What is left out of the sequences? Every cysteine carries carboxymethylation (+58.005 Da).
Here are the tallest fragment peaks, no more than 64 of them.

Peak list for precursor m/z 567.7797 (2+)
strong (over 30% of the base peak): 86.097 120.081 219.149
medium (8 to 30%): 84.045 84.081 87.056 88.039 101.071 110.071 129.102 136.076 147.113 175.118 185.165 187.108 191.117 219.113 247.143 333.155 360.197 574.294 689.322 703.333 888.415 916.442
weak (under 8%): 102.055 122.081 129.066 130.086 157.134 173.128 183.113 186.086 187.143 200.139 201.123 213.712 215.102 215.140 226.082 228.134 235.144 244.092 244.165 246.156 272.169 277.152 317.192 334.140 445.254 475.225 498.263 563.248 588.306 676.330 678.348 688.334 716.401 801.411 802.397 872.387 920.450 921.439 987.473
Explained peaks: 175.118 is y1 +R | 360.197 is y3 +GQ | 475.225 is y4 +D | 588.306 is y5 +I | 703.333 is y6 +D | 888.415 is y8 +GQ | 987.473 is y9 +V | 247.143 is b2 +FV | 219.149 is a2 | 186.086 is int. GQ | 244.092 is int. QD | 84.045 is immonium Q-NH3 | 86.097 is immonium L/I | 88.039 is immonium D | 101.071 is immonium Q | 120.081 is immonium F
Suggested sequence: FVGQDIDGQR (prob. 99%)
Mods: none; Formula: C48H75N15O17; Calculated monoisotopic mass: 1133.5465 Da; Mass error: -1.5 ppm; Intensity explained: 47%; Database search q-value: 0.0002

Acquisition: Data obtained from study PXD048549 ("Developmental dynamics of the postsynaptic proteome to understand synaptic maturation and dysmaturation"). The study's record names Callithrix jacchus and Mus musculus. The study tracks how the protein composition of the postsynaptic density changes during brain development in mice (2 to 12 weeks) and common marmosets (0 to 24 months) using label-free proteomics of purified postsynaptic density fractions. This dataset holds a single marmoset brain run, so it supports no within-dataset comparison. The sample: health: normal; time: adult; extract: postsynaptic density fraction. Cleavage enzyme: trypsin. Setup: Q Exactive HF-X, HCD.